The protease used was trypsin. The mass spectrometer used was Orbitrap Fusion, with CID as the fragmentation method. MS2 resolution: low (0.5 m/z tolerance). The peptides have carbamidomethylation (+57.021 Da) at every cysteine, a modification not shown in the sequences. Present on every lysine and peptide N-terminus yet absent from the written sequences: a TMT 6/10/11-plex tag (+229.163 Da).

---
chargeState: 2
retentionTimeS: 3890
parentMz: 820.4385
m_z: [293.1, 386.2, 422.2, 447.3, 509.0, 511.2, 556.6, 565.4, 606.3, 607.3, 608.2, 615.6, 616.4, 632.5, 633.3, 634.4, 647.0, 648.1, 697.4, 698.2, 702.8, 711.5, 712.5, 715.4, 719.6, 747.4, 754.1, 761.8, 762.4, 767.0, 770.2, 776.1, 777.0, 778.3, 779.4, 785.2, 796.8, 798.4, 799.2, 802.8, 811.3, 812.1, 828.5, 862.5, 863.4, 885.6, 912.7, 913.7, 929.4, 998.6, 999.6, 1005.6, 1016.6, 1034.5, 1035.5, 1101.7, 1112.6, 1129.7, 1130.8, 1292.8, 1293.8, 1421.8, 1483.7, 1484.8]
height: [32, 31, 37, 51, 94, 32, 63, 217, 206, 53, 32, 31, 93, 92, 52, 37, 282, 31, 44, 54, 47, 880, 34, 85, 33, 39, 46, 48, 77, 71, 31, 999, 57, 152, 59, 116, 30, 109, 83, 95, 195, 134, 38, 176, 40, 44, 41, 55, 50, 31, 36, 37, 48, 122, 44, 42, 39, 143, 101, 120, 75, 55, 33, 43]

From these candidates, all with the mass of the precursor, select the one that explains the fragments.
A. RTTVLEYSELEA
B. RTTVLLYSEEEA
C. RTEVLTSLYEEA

Answer: C
Ion types: b and y; matched: 5 for A, 7 for B and 16 for C.

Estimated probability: 99%
Peak identities: 386.2 [b1], 509.0 [b7^2], 511.2 [y4], 565.4 [b8^2], 606.3 [y5-H2O], 616.4 [b3], 647.0 [b9^2], 697.4 [b4-H2O], 711.5 [b10^2 or y6], 715.4 [b4], 776.1 [b11^2], 811.3 [precursor-H2O^2], 828.5 [b5], 929.4 [b6], 998.6 [b7-H2O], 999.6 [b7-NH3], 1016.6 [b7], 1101.7 [a8], 1129.7 [b8], 1130.8 [b8 13C], 1292.8 [b9], 1293.8 [b9 13C], 1421.8 [b10]